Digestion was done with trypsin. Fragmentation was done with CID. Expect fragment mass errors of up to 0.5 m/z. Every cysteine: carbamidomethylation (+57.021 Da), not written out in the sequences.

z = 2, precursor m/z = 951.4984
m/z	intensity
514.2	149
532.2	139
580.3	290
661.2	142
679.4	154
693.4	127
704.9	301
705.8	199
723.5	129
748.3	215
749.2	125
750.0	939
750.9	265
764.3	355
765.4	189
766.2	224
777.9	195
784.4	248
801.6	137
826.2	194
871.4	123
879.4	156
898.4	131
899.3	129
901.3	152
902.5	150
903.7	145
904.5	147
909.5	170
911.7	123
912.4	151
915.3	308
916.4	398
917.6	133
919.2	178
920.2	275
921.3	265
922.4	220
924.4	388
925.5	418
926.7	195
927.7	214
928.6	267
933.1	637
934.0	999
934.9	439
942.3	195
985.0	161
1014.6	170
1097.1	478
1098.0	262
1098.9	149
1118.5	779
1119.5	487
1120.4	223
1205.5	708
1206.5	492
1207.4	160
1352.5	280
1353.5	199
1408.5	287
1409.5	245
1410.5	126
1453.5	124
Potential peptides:
#1 FSITTFSPTGVAITSSGTK (0.99)
Modified residues: none
Elemental formula: C85H136N20O29
Calculated mass: 1900.9782 Da
Error: +2.1 ppm
Backbone bonds with an ion: 8 of 18
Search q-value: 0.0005
Measured neutral mass: 1900.982 Da
Residues whose order the peaks leave open: F1-I3, P8-V11, T14-K19
Identified fragments: 532.2 b5-H2O | 580.3 y6 | 679.4 b6-H2O | 693.4 y7 | 764.3 y8 | 765.4 y8 iso1 | 766.2 b7-H2O | 777.9 y16²⁺ | 784.4 b7 | 942.3 parent-H2O²⁺ | 1118.5 y12 | 1119.5 y12 iso1 | 1205.5 y13 | 1206.5 y13 iso1 | 1352.5 y14 | 1353.5 y14 iso1 | 1453.5 y15